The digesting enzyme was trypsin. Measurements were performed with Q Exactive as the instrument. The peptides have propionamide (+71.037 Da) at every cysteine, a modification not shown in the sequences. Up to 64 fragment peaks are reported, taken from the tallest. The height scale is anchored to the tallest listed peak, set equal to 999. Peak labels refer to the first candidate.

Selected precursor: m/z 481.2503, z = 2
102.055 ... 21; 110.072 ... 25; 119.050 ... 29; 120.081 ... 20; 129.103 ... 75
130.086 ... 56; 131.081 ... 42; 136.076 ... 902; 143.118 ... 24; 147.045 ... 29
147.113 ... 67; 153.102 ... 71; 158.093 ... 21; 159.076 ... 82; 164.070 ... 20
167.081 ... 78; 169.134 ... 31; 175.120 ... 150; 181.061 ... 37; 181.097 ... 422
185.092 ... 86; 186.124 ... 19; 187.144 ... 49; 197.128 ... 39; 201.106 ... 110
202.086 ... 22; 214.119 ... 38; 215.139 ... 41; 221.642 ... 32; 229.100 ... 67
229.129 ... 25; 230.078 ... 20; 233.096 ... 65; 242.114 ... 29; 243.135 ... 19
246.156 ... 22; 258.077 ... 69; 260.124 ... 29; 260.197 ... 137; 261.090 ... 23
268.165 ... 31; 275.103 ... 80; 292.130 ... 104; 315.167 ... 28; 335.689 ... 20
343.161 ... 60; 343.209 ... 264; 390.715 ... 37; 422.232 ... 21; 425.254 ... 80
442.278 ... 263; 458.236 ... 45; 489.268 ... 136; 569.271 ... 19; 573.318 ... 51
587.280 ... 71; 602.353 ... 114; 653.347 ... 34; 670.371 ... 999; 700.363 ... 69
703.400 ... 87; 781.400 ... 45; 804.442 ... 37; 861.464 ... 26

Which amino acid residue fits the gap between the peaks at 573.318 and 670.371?
The interval measures 97.053 and matches proline (P), residue mass 97.053.

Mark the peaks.
mz,ion
175.120,y1
246.156,y2
442.278,y4
221.642,y4++
573.318,y5
670.371,y6
335.689,y6++
292.130,b2
158.093,y1-NH3
229.129,y2-NH3
425.254,y4-NH3
653.347,y6-NH3
781.400,y7-NH3
275.103,b2-NH3
169.134,int PV-CO
197.128,int PV
201.106,int PM-CO
229.100,int PM
268.165,int PVA
136.076,Y immonium

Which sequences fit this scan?
YQPMPVAR
Confidence in the match: 0.99

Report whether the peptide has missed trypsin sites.
Zero.